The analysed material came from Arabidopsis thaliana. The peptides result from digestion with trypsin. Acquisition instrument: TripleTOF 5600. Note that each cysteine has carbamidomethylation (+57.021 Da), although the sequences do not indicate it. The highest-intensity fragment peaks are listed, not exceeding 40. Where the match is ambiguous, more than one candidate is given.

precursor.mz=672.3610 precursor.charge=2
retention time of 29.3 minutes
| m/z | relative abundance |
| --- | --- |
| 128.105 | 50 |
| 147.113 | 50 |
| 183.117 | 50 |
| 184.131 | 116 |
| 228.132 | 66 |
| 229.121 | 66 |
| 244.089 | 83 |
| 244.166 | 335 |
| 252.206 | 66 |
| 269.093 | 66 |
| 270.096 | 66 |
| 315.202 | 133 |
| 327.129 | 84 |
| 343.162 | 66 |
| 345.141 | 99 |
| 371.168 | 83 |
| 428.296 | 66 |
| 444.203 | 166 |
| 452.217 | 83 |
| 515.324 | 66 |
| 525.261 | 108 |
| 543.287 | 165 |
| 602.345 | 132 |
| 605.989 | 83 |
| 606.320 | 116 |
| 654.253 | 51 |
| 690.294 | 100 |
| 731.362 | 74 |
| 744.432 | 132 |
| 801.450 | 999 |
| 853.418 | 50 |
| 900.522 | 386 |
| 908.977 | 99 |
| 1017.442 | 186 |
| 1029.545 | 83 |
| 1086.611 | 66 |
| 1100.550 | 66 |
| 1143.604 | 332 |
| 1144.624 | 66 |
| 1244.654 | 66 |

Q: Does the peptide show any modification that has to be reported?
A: No.

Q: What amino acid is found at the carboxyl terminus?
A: Lysine (K)

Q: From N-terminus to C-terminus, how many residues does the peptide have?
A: Number of residues: 15.

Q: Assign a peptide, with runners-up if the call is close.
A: VTGGEVGAASSLAPK
How sure: 0.99
Lower-ranked matches: none close

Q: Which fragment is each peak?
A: 147.113 (y_1), 244.166 (y_2), 315.202 (y_3), 515.324 (y_5), 602.345 (y_6), 744.432 (y_8), 801.450 (y_9), 900.522 (y_10), 1029.545 (y_11), 1143.604 (y_13), 1244.654 (y_14), 444.203 (b_5), 543.287 (b_6), 1100.550 (b_13), 525.261 (b_6-H2O), 229.121 (EV internal), 343.162 (GGEV internal), 345.141 (TGGE internal)

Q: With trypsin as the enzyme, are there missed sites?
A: The peptide contains none.

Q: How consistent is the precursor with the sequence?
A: Theoretical m/z 672.3619; mass error -1.3 ppm.

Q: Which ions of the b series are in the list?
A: b5, b6 and b13.